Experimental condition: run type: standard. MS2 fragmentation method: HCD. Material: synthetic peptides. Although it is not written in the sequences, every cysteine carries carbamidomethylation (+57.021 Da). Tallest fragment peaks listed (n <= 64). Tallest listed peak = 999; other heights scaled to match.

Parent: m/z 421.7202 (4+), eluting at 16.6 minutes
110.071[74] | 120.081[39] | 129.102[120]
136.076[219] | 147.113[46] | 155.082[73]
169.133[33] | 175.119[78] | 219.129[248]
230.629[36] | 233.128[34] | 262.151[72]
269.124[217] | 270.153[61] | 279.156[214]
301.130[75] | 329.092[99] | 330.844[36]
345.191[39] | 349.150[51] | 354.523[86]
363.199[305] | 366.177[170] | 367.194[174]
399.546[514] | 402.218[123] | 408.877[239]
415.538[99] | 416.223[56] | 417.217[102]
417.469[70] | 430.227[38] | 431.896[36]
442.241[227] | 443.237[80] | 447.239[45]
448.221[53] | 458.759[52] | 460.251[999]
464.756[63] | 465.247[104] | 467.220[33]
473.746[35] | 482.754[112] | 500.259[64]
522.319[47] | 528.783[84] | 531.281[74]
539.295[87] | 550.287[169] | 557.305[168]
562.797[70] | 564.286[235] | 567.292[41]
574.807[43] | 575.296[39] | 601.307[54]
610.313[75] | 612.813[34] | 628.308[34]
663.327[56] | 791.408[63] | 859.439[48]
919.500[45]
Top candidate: PGNPVYHKAYPPTSR [0.99]
Formula: C77H114N22O21 | Monoisotopic mass: 1682.8529 Da | Mass error: -0.7 ppm | Explained intensity: 64%
Peak annotations: y1 175.12, y2 262.15, y3 363.20, y4 460.25, y4 2+ 230.63, y5 557.31, y5 2+ 279.16, y7 791.41, y8 919.50, y9 2+ 528.78, y10 2+ 610.31, b2 155.08, b3 269.12, b4 366.18, b5 465.25, b6 628.31, b8 2+ 447.24, b9 2+ 482.75, b10 2+ 564.29, b11 2+ 612.81, b11 3+ 408.88, y3-H2O 345.19, y4-H2O 442.24, y5-H2O 539.30, y5-H2O 2+ 270.15, y10-H2O 2+ 601.31, b4-NH3 349.15, b5-NH3 448.22, b9-H2O 2+ 473.75, p-H2O 4+ 417.22, p-NH3 4+ 417.47, int. YH 301.13, int. YHKA 500.26, immonium H 110.07, immonium Y 136.08